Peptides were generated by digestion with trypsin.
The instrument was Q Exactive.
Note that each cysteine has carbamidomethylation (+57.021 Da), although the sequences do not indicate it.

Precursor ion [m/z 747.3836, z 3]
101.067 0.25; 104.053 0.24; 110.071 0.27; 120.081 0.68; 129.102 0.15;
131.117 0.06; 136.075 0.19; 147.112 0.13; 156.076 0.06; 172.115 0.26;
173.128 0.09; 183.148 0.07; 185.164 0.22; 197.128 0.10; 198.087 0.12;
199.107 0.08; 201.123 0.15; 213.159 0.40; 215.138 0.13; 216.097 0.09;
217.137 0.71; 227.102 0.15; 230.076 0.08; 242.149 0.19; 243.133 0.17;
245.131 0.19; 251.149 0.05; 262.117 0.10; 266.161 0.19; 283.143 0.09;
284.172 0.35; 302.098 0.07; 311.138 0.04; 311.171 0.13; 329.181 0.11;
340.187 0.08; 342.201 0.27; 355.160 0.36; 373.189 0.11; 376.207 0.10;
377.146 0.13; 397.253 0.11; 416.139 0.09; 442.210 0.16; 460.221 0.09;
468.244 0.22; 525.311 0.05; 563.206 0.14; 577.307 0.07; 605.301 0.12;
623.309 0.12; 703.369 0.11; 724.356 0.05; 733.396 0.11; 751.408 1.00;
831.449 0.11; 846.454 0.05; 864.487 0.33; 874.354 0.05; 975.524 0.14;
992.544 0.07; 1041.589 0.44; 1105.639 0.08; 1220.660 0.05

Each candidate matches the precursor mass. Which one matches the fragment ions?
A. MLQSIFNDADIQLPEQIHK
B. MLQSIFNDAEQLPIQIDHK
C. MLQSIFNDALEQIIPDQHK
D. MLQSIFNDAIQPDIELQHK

Final answer: A, MLQSIFNDADIQLPEQIHK. Match counts for b and y ions: 13 for A, 6 for B, 6 for C and 7 for D.

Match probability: 99%
Ion assignments:
- 147.112: y1 +K
- 284.172: y2 +H
- 397.253: y3 +I
- 525.311: y4 +Q
- 751.408: y6 +PE
- 376.207: y6++
- 864.487: y7 +L
- 992.544: y8 +Q
- 1105.639: y9 +I
- 1220.660: y10 +D
- 245.131: b2 +ML
- 373.189: b3 +Q
- 460.221: b4 +S
- 129.102: y1-H2O
- 266.161: y2-H2O
- 733.396: y6-H2O
- 975.524: y8-NH3
- 442.210: b4-H2O
- 217.137: a2
- 173.128: int SI-CO
- 198.087: int QS-H2O
- 199.107: int PE-CO
- 201.123: int SI
- 216.097: int QS
- 227.102: int PE
- 230.076: int ND
- 242.149: int LQ
- 251.149: int IH
- 262.117: int FN
- 302.098: int DAD
- 311.171: int LQS-H2O
- 329.181: int LQS
- 340.187: int LPE
- 355.160: int PEQ
- 377.146: int FND
- 416.139: int NDAD
- 468.244: int QLPE
- 605.301: int PEQIH
- 104.053: imm. M
- 110.071: imm. H
- 120.081: imm. F